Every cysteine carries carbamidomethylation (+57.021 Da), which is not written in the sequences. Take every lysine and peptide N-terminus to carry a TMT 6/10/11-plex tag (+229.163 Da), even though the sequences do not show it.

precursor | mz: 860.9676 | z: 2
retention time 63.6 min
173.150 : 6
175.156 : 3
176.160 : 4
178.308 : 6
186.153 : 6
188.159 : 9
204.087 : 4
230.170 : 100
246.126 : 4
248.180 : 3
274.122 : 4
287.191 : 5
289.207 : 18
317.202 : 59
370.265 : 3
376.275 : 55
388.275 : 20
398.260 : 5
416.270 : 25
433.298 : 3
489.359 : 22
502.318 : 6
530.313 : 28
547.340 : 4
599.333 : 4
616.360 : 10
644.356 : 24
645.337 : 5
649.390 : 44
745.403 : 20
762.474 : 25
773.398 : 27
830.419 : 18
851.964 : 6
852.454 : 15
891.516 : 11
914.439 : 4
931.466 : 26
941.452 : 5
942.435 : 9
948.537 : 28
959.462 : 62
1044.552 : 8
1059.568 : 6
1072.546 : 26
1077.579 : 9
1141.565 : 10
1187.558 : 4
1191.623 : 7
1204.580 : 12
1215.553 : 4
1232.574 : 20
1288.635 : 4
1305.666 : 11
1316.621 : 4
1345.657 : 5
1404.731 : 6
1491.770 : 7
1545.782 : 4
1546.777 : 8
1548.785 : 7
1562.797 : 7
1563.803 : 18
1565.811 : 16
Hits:
- SVNNEGEICIK, probability 0.99
PTMs: only the fixed ones
Chemical formula: C67[13C]8H127N17[15N]2O24S
Monoisotopic mass: 1719.9231 Da
Share of listed intensity explained: 84%
Cleavages seen: 10 of 10
Protein's organism: Mus musculus
Order not fixed by the main ion series: none
Ions assigned:
173.150 : 6 <?>
175.156 : 3 <?>
176.160 : 4 <?>
178.308 : 6 <?>
186.153 : 6 <?>
188.159 : 9 <?>
204.087 : 4 <?>
230.170 : 100 <intact tag>
246.126 : 4 <internal IC-CO>
248.180 : 3 <?>
274.122 : 4 <internal IC>
287.191 : 5 <?>
289.207 : 18 <a1>
317.202 : 59 <b1>
370.265 : 3 <?>
376.275 : 55 <y1>
388.275 : 20 <a2>
398.260 : 5 <b2-H2O>
416.270 : 25 <b2>
433.298 : 3 <?>
489.359 : 22 <y2>
502.318 : 6 <a3>
530.313 : 28 <b3>
547.340 : 4 <?>
599.333 : 4 <?>
616.360 : 10 <a4>
644.356 : 24 <b4>
645.337 : 5 <?>
649.390 : 44 <y3>
745.403 : 20 <a5>
762.474 : 25 <y4>
773.398 : 27 <b5>
830.419 : 18 <b6>
851.964 : 6 <p-H2O 2+>
852.454 : 15 <p-NH3 2+>
891.516 : 11 <y5>
914.439 : 4 <?>
931.466 : 26 <a7>
941.452 : 5 <b7-H2O>
942.435 : 9 <b7-NH3>
948.537 : 28 <y6>
959.462 : 62 <b7>
1044.552 : 8 <a8>
1059.568 : 6 <y7-H2O>
1072.546 : 26 <b8>
1077.579 : 9 <y7>
1141.565 : 10 <?>
1187.558 : 4 <?>
1191.623 : 7 <y8>
1204.580 : 12 <a9>
1215.553 : 4 <b9-NH3>
1232.574 : 20 <b9>
1288.635 : 4 <y9-NH3>
1305.666 : 11 <y9>
1316.621 : 4 <?>
1345.657 : 5 <b10>
1404.731 : 6 <y10>
1491.770 : 7 <?>
1545.782 : 4 <?>
1546.777 : 8 <?>
1548.785 : 7 <?>
1562.797 : 7 <?>
1563.803 : 18 <?>
1565.811 : 16 <?>

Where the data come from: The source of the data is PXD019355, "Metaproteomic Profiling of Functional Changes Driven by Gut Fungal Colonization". Species sampled: Mus musculus. Jejunal tissue lysed by bead-beating, trypsin digested, TMT 6-plex labelled, C18 nanoLC 120 min gradient, Orbitrap Fusion Lumos with MS2 and MS3 (SPS) acquisition. Sample details: material: jejunal tissue. Proteins were proteolysed with trypsin. Fragmentation by HCD; spectra measured on Orbitrap Fusion Lumos.